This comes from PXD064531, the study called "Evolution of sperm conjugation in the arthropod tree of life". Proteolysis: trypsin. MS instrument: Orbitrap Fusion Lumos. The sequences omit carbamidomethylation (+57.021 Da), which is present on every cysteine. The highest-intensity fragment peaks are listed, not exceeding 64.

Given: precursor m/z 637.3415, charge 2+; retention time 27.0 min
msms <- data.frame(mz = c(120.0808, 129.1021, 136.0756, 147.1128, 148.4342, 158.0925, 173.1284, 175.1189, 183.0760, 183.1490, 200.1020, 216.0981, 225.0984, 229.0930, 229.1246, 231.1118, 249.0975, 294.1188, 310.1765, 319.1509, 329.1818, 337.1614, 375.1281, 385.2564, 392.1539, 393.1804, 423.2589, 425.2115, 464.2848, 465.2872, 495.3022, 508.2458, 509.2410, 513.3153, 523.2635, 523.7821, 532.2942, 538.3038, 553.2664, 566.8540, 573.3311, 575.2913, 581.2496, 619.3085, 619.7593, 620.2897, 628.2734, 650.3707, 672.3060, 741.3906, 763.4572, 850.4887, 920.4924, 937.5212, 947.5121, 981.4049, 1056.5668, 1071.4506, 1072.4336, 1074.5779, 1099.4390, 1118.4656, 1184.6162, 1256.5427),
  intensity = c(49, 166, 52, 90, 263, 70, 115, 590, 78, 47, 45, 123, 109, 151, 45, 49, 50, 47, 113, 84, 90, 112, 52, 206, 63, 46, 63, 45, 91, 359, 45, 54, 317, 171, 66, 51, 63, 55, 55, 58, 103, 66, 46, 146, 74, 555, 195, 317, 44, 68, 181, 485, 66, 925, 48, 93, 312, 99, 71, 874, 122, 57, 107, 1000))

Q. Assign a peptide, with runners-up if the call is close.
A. AQHSSLHQPIR [near certain]

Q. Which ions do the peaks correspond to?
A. 175.1189 y(1)+; 385.2564 y(3)+; 513.3153 y(4)+; 650.3707 y(5)+; 763.4572 y(6)+; 850.4887 y(7)+; 937.5212 y(8)+; 1074.5779 y(9)+; 200.1020 b(2)+; 337.1614 b(3)+; 158.0925 y(1)-NH3+; 495.3022 y(4)-H2O+; 920.4924 y(8)-NH3+; 1056.5668 y(9)-H2O+; 183.0760 b(2)-NH3+; 319.1509 b(3)-H2O+; 225.0984 internal HS; 425.2115 internal HSSL

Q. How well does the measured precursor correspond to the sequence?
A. Using the theoretical m/z of 637.3416, one obtains an error of -0.2 ppm.

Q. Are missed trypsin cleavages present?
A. None.

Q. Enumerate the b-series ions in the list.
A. b2 and b3.